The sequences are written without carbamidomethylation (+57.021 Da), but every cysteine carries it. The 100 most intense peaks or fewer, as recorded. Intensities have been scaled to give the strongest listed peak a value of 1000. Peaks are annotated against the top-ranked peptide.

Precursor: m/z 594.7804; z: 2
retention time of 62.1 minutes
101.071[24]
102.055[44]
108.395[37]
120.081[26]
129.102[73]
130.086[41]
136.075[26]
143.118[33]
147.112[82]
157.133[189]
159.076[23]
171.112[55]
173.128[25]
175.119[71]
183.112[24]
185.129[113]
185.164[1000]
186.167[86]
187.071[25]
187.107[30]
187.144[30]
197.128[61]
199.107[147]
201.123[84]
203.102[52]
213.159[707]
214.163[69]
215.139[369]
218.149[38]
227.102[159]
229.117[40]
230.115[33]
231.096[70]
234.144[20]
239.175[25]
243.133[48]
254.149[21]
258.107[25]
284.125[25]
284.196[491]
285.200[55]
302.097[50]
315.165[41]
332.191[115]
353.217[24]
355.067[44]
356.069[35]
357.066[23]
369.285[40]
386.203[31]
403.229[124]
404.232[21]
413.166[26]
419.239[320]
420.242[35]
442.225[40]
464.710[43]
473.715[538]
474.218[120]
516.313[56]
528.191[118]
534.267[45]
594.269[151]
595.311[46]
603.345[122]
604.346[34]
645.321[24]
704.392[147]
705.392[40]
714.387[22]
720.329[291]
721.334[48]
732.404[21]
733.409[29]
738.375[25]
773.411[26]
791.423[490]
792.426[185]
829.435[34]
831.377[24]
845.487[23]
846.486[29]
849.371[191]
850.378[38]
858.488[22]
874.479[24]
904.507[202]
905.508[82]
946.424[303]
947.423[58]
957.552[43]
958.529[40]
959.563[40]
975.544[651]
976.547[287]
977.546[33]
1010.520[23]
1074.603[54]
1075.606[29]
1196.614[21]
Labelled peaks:
a1: 102.055
immonium F: 120.081
y1: 175.119
a2: 215.139
b2: 243.133
internal PEG: 284.125
internal GED: 302.097
internal PEGE: 413.166
y3: 419.239
y3+i: 420.242
y8-H2O(2+): 464.710
y8(2+): 473.715
y8(2+)+i: 474.218
internal PEGED: 528.191
y4: 534.267
y6: 720.329
y6+i: 721.334
y7: 849.371
y7+i: 850.378
y8: 946.424
y8+i: 947.423
Likeliest peptide: EIPEGEDPFR
Estimated confidence: secure
Modified residues: none; Molecular formula: C52H77N13O19; Monoisotopic mass: 1187.5459 Da; Error: +0.3 ppm; Share of listed intensity explained: 27%; Bond coverage: 6 of 9; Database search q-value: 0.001; Source protein: Uncharacterized protein (Mp_5g18970, A0AAF6BJX1); Position in protein: 104-113; Protein's organism: Marchantia polymorpha; Precursor neutral mass: 1187.546 Da
Probably co-isolated: IVALSTSLANAK [z=2] - y1 147.112, b2 213.159, y2 218.149, b3 284.196, y3 332.191, y4 403.229, y5 516.313, y6 603.345, y7 704.392, y8 791.423, y9 904.507, y10 975.544

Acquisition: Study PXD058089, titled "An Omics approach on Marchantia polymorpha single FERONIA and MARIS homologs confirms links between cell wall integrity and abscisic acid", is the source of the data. Sample species: Marchantia polymorpha. Recorded for this sample: run type: fraction series; material: thallus with rhizoids; pooled conditions: Tak-1, Tak-2, Mpfer-1, Mpmri-1; extract: strong cation exchange fractionation; fraction: SCX fraction 5. The peptides come from proteins digested with trypsin. Spectra were acquired by HCD fragmentation; the instrument was Q Exactive Plus.